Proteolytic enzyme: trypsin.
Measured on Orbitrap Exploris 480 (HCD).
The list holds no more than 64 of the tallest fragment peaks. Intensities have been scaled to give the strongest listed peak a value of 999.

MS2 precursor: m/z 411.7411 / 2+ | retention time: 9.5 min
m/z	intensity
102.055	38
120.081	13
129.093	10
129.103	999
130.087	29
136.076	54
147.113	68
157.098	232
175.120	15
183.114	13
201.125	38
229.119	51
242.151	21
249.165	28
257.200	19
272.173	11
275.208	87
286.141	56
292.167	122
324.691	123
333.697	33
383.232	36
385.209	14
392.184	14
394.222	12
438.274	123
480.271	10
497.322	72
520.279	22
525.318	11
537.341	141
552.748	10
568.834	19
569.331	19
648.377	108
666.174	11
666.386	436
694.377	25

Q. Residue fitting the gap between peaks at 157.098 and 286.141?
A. The two peaks differ by 129.043; this matches glutamate (E), residue mass 129.043.

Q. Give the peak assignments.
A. 147.113 = y1 +K, 275.208 = y2 +K, 438.274 = y3 +Y, 537.341 = y4 +V, 666.386 = y5 +E, 333.697 = y5^2+, 383.232 = y6^2+ +V, 157.098 = b2 +GV, 286.141 = b3 +E, 385.209 = b4 +V, 130.087 = y1-NH3, 257.200 = y2-H2O, 648.377 = y5-H2O, 324.691 = y5-H2O^2+, 129.103 = a2, 201.125 = internal VE-CO, 229.119 = internal VE, 292.167 = internal YK, 392.184 = internal EVY, 520.279 = internal EVYK, 102.055 = E immonium, 136.076 = Y immonium

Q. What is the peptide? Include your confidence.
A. {"GVEVYKK": "very strong, 99%"}